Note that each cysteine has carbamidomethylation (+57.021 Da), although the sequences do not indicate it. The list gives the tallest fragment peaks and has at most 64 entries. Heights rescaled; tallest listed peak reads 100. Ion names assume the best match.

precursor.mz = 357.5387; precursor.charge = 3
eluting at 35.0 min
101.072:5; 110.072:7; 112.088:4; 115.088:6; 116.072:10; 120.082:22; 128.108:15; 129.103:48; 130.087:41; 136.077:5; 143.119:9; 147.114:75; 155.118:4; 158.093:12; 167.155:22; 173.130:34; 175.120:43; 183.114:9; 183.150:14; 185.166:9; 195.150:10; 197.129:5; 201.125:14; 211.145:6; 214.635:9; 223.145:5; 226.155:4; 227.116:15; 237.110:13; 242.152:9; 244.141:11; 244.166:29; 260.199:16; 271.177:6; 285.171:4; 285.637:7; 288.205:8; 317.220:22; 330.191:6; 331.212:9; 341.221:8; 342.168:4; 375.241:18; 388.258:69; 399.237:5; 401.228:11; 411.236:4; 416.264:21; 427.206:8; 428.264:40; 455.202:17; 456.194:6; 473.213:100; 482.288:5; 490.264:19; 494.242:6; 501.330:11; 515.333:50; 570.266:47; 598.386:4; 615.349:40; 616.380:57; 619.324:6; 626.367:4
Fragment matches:
147.114	y1 +K
260.199	y2 +L
317.220	y3 +G
388.258	y4 +A
244.141	b2 +SR
473.213	b4 +ND
237.110	b4++
570.266	b5 +P
285.637	b5++
129.103	y1-H2O
130.087	y1-NH3
227.116	b2-NH3
455.202	b4-H2O
330.191	a3
242.152	internal IAG
112.088	immonium R-NH3
What it could be:
1. SRNDPIAGLK: 0.99
Theoretical neutral mass: 1069.5880 Da; Precursor error: +5.8 ppm; Cleavages seen: 7 of 9; From protein: Pyruvate dehydrogenase E1 component subunit alpha (PDA1, Q5A0Z9); Protein's organism: Candida albicans

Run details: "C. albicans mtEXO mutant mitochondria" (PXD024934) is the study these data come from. Sample organism: Candida albicans. Recorded for this sample: material: isolated mitochondria; extract: FASP trypsin digest. The protease here was trypsin. Fragmentation was carried out by HCD, with LTQ Orbitrap Elite as the instrument.